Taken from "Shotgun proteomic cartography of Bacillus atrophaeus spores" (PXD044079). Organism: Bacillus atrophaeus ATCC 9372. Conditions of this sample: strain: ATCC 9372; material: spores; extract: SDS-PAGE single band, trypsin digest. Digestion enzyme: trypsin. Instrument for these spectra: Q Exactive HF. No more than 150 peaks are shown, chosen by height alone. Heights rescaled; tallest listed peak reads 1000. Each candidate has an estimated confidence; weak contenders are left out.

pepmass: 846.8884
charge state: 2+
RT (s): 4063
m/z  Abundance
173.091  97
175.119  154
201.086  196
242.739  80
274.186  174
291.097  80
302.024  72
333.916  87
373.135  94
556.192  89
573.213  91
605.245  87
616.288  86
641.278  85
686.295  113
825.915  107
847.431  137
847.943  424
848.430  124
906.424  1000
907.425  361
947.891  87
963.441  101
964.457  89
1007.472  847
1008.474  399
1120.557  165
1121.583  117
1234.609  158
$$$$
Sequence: AEEENITPQEYVDR (90%)
Mods: none | Molecular formula: C71H109N19O29 | Theoretical neutral mass: 1691.7639 Da | Precursor mass error: -1.0 ppm | Share of listed intensity explained: 66% | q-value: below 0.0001 | Source protein: Methionine--tRNA ligase (metG, A0ABM5M3D2) | Location: 63-76 | Observed mass: 1691.762 Da | Stretches of unproven order: A1-E2, P8-D13
Matched peaks:
- y7, 906.424
- y8, 1007.472
- y8+i, 1008.474
- y7+i, 907.425
- b2, 201.086
- y9, 1120.557
- y10, 1234.609
- y1, 175.119
- b6, 686.295
- a2, 173.091
- internal EEN, 373.135
- b5, 573.213
- b5-NH3, 556.192